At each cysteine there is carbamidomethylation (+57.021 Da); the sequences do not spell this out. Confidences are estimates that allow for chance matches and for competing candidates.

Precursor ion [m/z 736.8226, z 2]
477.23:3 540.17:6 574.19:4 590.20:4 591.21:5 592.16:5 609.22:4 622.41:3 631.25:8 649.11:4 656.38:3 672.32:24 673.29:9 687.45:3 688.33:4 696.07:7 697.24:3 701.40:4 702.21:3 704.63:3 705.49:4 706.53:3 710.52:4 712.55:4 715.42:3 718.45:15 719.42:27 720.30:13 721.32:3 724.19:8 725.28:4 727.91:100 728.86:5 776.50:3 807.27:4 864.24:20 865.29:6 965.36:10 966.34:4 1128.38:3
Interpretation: QSEYTGAPVM(+15.99)MDK
ID confidence: uncertain
Also possible: QSEYTGAPVMM(+15.99)DK (uncertain)
Too few site-determining ions to place the modification firmly.
Peak labels (top candidate):
| m/z | ion |
|---|---|
| 540.17 | y4 |
| 591.21 | b5-H2O |
| 592.16 | b5-NH3 |
| 609.22 | b5 |
| 649.11 | b6-NH3 |
| 727.91 | precursor-H2O²⁺ |
| 807.27 | y7 |
| 864.24 | y8 |
| 865.29 | y8 isotope |
| 965.36 | y9 |
| 966.34 | y9 isotope |
| 1128.38 | y10 |

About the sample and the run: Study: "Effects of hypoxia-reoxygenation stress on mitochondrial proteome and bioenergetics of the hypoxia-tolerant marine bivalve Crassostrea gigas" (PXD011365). Species of origin: Magallana gigas. Proteins were subjected to digestion with trypsin. Precursors were fragmented using CID. Low-resolution MS/MS; allow 0.5 m/z on fragment masses.